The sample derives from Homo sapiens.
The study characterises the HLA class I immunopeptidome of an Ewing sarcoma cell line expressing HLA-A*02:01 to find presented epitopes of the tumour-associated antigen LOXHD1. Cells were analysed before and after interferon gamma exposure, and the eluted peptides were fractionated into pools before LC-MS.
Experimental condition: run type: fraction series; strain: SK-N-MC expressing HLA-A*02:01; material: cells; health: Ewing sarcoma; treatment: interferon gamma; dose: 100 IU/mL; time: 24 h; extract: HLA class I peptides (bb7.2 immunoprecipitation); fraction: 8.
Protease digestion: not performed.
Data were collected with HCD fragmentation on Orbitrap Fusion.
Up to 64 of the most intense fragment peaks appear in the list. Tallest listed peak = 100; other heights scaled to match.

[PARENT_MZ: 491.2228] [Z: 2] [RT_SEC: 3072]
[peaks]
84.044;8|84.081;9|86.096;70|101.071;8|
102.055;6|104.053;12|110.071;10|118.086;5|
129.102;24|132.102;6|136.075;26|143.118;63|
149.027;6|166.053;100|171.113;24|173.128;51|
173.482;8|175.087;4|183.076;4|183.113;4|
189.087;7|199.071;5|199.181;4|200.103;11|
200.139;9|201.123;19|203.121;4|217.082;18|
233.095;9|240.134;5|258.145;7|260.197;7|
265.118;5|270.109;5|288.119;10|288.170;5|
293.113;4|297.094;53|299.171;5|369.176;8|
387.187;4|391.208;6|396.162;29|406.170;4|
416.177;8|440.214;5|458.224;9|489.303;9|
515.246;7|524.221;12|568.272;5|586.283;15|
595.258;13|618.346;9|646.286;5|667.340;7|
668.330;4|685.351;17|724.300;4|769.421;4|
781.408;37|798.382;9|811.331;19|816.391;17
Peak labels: 166.05 [y1] | 86.10 [imm. L/I] | 143.12 [a2] | 297.09 [y2] | 173.13 [LS-28 internal] | 396.16 [y3] | 171.11 [b2] | 201.12 [LS internal] | 811.33 [y7] | 217.08 [SE internal] | 816.39 [b8] | 685.35 [b7] | 586.28 [b6] | 595.26 [y5] | 524.22 [y4] | 104.05 [imm. M] | 200.10 [AQ internal] | 288.12 [SEA internal] | 233.10 [y2-64] | 458.22 [b5] | 798.38 [b8-18] | 84.04 [imm. E-18] | 101.07 [imm. Q] | 369.18 [b4-18] | 416.18 [SEAQ internal] | 667.34 [b7-18] | 189.09 [SE-28 internal] | 258.15 [b3] | 102.06 [imm. E] | 199.07 [SE-18 internal] | 270.11 [SEA-18 internal] | 440.21 [b5-18] | 299.17 [AQV internal] | 240.13 [b3-18] | 568.27 [b6-18] | 183.11 [LS-18 internal] | 724.30 [y6] | 387.19 [b4] | 668.33 [b7-17]
Candidate: GLSEAQVMM[+15.9949]
Conf.: 99%
Mods: oxidation on M9
Chemical formula: C39H68N10O15S2
Monoisotopic mass: 980.4307 Da
Precursor error: +0.3 ppm
Species: Homo sapiens
Neutral mass: 980.431 Da
Stretches of unproven order: G1-L2